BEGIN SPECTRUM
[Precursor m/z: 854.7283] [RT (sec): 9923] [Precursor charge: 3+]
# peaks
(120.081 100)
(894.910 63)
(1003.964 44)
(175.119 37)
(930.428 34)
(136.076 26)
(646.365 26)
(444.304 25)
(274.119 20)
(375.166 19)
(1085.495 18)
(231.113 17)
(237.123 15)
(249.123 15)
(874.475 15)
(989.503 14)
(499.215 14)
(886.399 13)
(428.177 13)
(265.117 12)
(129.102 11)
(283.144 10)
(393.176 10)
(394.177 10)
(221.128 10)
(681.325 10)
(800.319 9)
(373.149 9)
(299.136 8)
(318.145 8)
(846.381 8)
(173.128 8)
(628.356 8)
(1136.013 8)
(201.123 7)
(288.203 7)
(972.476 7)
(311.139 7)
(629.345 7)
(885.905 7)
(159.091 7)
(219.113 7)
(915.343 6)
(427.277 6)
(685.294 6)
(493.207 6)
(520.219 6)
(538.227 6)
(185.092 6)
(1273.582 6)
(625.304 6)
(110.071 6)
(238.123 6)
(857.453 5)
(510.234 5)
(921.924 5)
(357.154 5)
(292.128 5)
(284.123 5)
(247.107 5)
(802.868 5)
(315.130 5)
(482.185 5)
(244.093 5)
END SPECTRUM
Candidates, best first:
1. GSFTYFAPSNEAWDN(deam)LDSDIRR - high, 99%
Mods: deamidation on N15 | Error: +6.7 ppm | Explained intensity: 85% | Cleavages seen: 13 of 21 | Species: Homo sapiens | Precursor neutral mass: 2561.163 Da
Assignments:
| m/z | ion |
|---|---|
| 120.081 | Imm-F |
| 894.910 | y15^2 |
| 1003.964 | y17^2 |
| 175.119 | y1 |
| 930.428 | y16^2 |
| 136.076 | Imm-Y |
| 646.365 | y5 |
| 444.304 | y3 |
| 274.119 | b3-H2O |
| 375.166 | b4-H2O |
| 1085.495 | y18^2 |
| 231.113 | int FT-H2O |
| 237.123 | int TY-CO |
| 249.123 | int FT |
| 874.475 | y7 |
| 989.503 | y8 |
| 499.215 | int SFTY |
| 886.399 | y15-NH3^2 |
| 428.177 | int PSNE |
| 265.117 | int TY |
| 283.144 | int YF-CO |
| 393.176 | b4 |
| 221.128 | int FT-CO |
| 681.325 | y11^2 |
| 373.149 | int AWD |
| 299.136 | int PSN |
| 846.381 | y14^2 |
| 628.356 | y5-H2O |
| 1136.013 | y19^2 |
| 972.476 | y8-NH3 |
| 311.139 | int YF |
| 885.905 | y15-H2O^2 |
| 159.091 | Imm-W |
| 219.113 | int FA |
| 427.277 | y3-NH3 |
| 685.294 | b6-H2O |
| 538.227 | b5-H2O |
| 185.092 | int PS |
| 1273.582 | y10-NH3 |
| 857.453 | y7-NH3 |
| 292.128 | b3 |
| 247.107 | int TY-H2O |
| 802.868 | y13^2 |
| 315.130 | int NEA |
| 244.093 | int NE |

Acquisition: In terms of species, the sample is from Homo sapiens. For digestion, trypsin was used. Frag. method: HCD.